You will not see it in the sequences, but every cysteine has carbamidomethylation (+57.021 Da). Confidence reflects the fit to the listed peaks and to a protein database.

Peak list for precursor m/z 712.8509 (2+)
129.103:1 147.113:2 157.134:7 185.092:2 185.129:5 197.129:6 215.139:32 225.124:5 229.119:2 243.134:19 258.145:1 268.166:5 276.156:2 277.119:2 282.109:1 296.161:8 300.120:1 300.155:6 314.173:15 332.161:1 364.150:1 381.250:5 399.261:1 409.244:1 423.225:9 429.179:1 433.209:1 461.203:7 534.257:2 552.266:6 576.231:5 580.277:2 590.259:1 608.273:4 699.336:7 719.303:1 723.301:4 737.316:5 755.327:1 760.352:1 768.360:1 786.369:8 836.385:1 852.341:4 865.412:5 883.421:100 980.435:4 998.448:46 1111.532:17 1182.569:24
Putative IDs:
1. ELAIDPSFEFEK (0.99)
Theoretical neutral mass: 1423.6871 Da; Intensity explained: 91%; Backbone bonds with an ion: 10 of 11; Species: Trichoplusia ni; Neutral mass: 1423.687 Da; Stretches of unproven order: E1-L2
Fragment matches: 129.103 y1-H2O; 147.113 y1; 157.134 int LA-CO; 185.092 int PS; 185.129 int LA; 215.139 a2; 225.124 b2-H2O; 229.119 int ID; 243.134 b2; 258.145 y2-H2O; 276.156 y2; 277.119 int FE; 282.109 int DPS-H2O; 296.161 b3-H2O; 300.120 int DPS; 300.155 int AID; 314.173 b3; 332.161 int PSF; 364.150 int SFE; 409.244 b4-H2O; 423.225 y3; 433.209 y7-H2O^2; 461.203 int PSFE; 534.257 y4-H2O; 552.266 y4; 608.273 int PSFEF; 699.336 y5; 737.316 int PSFEFE; 768.360 y6-H2O; 786.369 y6; 865.412 y7-H2O; 883.421 y7; 980.435 y8-H2O; 998.448 y8; 1111.532 y9; 1182.569 y10

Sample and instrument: The study covers Spodoptera frugiperda and Trichoplusia ni. The sample: strain: High Five; material: cells; extract: tryptic peptides, high pH reversed-phase prefractionated; method: MaxQuant Andromeda peak list, HCD FTMS. Enzyme: trypsin. The peak lists were processed by MaxQuant, which moves fragments of known charge to their 1+ m/z.